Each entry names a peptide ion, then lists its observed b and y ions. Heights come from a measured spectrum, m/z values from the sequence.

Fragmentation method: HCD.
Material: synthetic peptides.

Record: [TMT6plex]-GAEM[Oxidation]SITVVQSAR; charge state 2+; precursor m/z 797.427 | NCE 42
175.119 100 y1+
246.156 16 y2+
287.192 59 b1+
333.188 16 y3+
358.229 51 b2+
461.247 11 y4+
487.271 54 b3+
560.315 11 y5+
634.307 5 b4+
659.383 21 y6+
721.339 11 b5+
760.431 13 y7+
834.423 7 b6+
873.515 24 y8+
935.471 5 b7+
960.547 21 y9+

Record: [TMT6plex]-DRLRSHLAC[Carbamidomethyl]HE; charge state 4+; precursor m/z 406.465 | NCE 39
148.060 69 y1+
251.153 23 b2++
257.499 7 b4+++
285.119 57 y2+
286.510 5 b5+++
332.196 75 b6+++
345.197 54 b1+
369.891 57 b7+++
385.745 13 b4++
393.570 56 b8+++
429.261 18 b5++
445.150 13 y3+
446.914 15 b9+++
497.791 100 b6++
501.298 5 b2+
516.187 20 y4+
554.333 41 b7++
589.851 30 b8++
629.271 8 y5+

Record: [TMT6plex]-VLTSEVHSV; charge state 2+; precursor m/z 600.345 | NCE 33
205.118 4 y2+
329.239 7 b1+
342.177 34 y3+
441.246 7 y4+
442.323 5 b2+
498.290 61 b7++
541.806 45 b8++
543.370 5 b3+
630.402 6 b4+
759.445 72 b5+
858.513 100 b6+
871.452 2 y8+
995.572 2 b7+

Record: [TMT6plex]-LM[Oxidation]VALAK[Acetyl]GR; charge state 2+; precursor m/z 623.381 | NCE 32
175.119 48 y1+
232.140 11 y2+
343.254 100 b1+
402.246 10 y3+
473.283 16 y4+
490.290 21 b2+
586.367 23 y5+
589.358 17 b3+
657.404 39 y6+
660.395 20 b4+
756.473 27 y7+
773.479 23 b5+
844.516 28 b6+
903.508 25 y8+
1014.622 12 b7+
1071.643 6 b8+

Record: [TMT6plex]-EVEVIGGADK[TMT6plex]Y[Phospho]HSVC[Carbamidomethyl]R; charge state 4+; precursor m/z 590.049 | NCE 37
175.119 10 y1+
329.658 2 y5++
335.150 4 y2+
359.213 9 b1+
420.204 3 y7+++
434.218 3 y3+
458.281 20 b2+
458.546 2 y8+++
482.225 1 y9+++
501.232 4 y10+++
520.239 15 y11+++
521.250 12 y4+
557.934 7 y12+++
587.324 100 b3+
629.802 13 y7++
658.309 3 y5+
686.392 67 b4+
722.834 4 y9++
728.924 1 b10++
751.345 12 y10++
779.855 72 y11++
799.476 4 b5+
836.397 12 y12++
850.439 2 b11++
885.932 1 y13++

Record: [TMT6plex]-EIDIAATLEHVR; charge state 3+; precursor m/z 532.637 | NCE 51
175.119 17 y1+
206.127 2 y3++
274.187 7 y2+
359.213 28 b1+
411.246 10 y3+
472.297 13 b2+
540.289 8 y4+
587.324 100 b3+
653.373 4 y5+
700.408 13 b4+
754.421 3 y6+
771.445 6 b5+
825.458 3 y7+

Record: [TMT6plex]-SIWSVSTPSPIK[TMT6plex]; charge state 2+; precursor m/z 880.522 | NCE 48
317.202 100 b1+
376.276 37 y1+
430.286 46 b2+
489.360 5 y2+
586.413 16 y3+
616.366 16 b3+
673.445 4 y4+
703.398 15 b4+
770.497 4 y5+
802.466 3 b5+
889.498 2 b6+

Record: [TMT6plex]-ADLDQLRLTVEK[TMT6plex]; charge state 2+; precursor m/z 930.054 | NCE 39
301.207 29 b1+
376.276 100 y1+
416.234 55 b2+
505.318 26 y2+
529.318 11 b3+
544.355 9 y7++
604.387 13 y3+
608.385 91 y8++
644.345 55 b4+
705.434 22 y4+
722.440 81 y10++
742.420 13 b11++
772.404 17 b5+
818.518 19 y5+
885.488 16 b6+
1041.589 11 b7+
1215.762 13 y8+
1443.873 12 y10+
1483.832 10 b11+

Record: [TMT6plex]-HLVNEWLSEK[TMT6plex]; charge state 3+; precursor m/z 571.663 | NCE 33
240.660 1 b2++
290.194 3 b3++
347.216 20 b4++
367.229 13 b1+
376.276 32 y1+
411.737 46 b5++
480.313 16 b2+
504.777 18 b6++
505.318 19 y2+
561.319 8 b7++
579.382 22 b3+
592.350 100 y3+
604.835 1 b8++
693.424 10 b4+
705.434 33 y4+
822.467 40 b5+
891.514 5 y5+
1008.546 7 b6+

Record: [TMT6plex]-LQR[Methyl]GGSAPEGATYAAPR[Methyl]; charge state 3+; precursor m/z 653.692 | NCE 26
189.135 9 y1+
286.187 7 y2+
321.218 10 b3++
357.224 13 y3+
421.756 13 b6++
428.262 35 y4+
457.274 54 b7++
523.767 100 y10++
570.322 69 b9++
591.325 36 y5+
598.833 11 b10++
634.351 63 b11++
684.875 58 b12++
692.373 38 y6+
763.410 13 y7+
766.407 29 b13++
801.925 43 b14++
820.431 48 y8+
837.444 79 b15++
913.542 18 b7+
1046.526 24 y10+

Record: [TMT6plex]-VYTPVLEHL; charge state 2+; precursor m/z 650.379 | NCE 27
269.161 74 y2+
329.239 8 b1+
398.203 18 y3+
492.302 4 b2+
511.287 10 y4+
584.832 100 b8++
593.350 17 b3+
707.409 4 y6+
789.471 27 b5+
902.555 24 b6+
971.520 4 y8+
1031.597 76 b7+

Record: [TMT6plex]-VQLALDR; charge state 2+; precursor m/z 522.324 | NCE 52
175.119 100 y1+
290.146 7 y2+
329.239 40 b1+
403.230 4 y3+
457.297 76 b2+
474.267 6 y4+
570.381 26 b3+
587.351 4 y5+
641.418 10 b4+
715.410 3 y6+
869.529 2 b6+

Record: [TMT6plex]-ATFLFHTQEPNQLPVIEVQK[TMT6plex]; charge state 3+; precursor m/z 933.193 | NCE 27
301.207 1 b1+
376.276 8 y1+
402.255 1 b2+
473.771 4 b6++
504.334 13 y2+
521.329 15 y7++
524.295 8 b7++
549.323 1 b3+
577.871 3 y8++
588.324 12 b8++
603.403 10 y3+
652.845 64 b9++
662.407 4 b4+
701.372 4 b10++
732.445 15 y4+
747.448 14 y11++
758.393 10 b11++
809.476 8 b5+
811.969 1 y12++
822.423 55 b12++
845.529 11 y5+
875.999 1 y13++
878.965 100 b13++
926.523 1 y14++
944.598 3 y6+
946.535 7 b6+
977.025 7 b15++
995.052 2 y15++
1033.567 4 b16++
1041.651 81 y7+
1047.583 3 b7+
1098.089 3 b17++
1147.623 1 b18++
1154.735 7 y8+
1175.641 2 b8+
1282.793 2 y9+
1304.684 9 b9+
1493.889 8 y11+
1622.932 1 y12+
1756.922 1 b13+